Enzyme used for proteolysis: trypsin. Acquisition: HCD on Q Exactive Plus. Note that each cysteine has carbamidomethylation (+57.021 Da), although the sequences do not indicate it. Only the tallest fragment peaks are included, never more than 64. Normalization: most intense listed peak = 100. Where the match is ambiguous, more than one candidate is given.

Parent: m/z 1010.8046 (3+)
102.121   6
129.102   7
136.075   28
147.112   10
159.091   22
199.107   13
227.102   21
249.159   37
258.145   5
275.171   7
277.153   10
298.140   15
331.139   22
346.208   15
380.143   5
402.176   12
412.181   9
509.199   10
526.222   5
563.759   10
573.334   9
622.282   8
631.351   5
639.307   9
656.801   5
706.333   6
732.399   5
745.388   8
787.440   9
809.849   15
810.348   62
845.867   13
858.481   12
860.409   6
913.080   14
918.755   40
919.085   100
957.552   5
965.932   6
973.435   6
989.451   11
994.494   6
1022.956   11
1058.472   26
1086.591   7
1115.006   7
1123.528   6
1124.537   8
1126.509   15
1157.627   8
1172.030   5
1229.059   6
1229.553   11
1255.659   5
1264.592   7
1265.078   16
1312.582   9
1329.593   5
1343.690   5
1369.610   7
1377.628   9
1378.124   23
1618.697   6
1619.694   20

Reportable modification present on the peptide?
Nope.

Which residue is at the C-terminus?
Residue: lysine (K).

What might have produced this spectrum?
#1 LYPEANNLANSMSVDVWHEDGDQVAQK 99%

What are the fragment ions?
919.085 (y25+++ M+1); 918.755 (y25+++); 249.159 (a2+); 136.075 (Y immonium); 1058.472 (y19++); 1378.124 (y25++ M+1); 159.091 (W immonium); 298.140 (PEA internal); 1126.509 (y10+); 346.208 (y3+); 1022.956 (y18++); 1229.553 (y22++ M+1); 989.451 (y9+); 147.112 (y1+); 563.759 (y10++); 277.153 (b2+); 1377.628 (y25++); 573.334 (y5+); 412.181 (PEAN internal); 639.307 (PEANNL internal); 1312.582 (y11+); 745.388 (y7+); 129.102 (y1-H2O+); 1369.610 (b25-H2O++); 275.171 (y2+); 1115.006 (y20++); 965.932 (y17++); 860.409 (y8+); 1229.059 (y22++); 706.333 (y12++); 1172.030 (b21++); 258.145 (y2-NH3+); 526.222 (PEANN internal); 656.801 (y11++)